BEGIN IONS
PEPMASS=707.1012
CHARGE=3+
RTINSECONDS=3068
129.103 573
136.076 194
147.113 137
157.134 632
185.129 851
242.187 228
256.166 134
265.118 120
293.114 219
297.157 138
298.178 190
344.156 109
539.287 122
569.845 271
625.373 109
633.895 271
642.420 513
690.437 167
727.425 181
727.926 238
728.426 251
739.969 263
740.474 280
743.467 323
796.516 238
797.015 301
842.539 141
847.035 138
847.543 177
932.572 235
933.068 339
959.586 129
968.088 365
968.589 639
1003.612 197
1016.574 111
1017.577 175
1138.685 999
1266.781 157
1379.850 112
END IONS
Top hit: LAAGNTLVLKPAQVTPLTALK
Reliability: 99%
Modifications: none
Mass error: +2.0 ppm
Matched intensity: 83%
From protein: Mitochondrial 10-formyltetrahydrofolate dehydrogenase (ALDH1L2, Q3SY69)
Residues: 609-629
Residues the ladder does not order: G4-N5, P11-Q13, P16-L20
Peak annotations:
ion	m/z
y1-H2O	129.10
y1	147.11
a2	157.13
b2	185.13
y2-H2O	242.19
b3	256.17
int. PAQ	297.16
int. VTP	298.18
int. AGNT	344.16
y11^2+	569.85
y12^2+	633.90
y6	642.42
y13^2+	690.44
y14^2+	739.97
y14^2+ isotope	740.47
y7	743.47
y15^2+	796.52
y15^2+ isotope	797.02
y8	842.54
y16^2+	847.04
y16^2+ isotope	847.54
y18^2+	932.57
y18^2+ isotope	933.07
y19^2+	968.09
y19^2+ isotope	968.59
y20^2+	1003.61
y11	1138.69
y12	1266.78
y13	1379.85

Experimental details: This sample is of Homo sapiens origin. For these spectra the fragmentation method was HCD.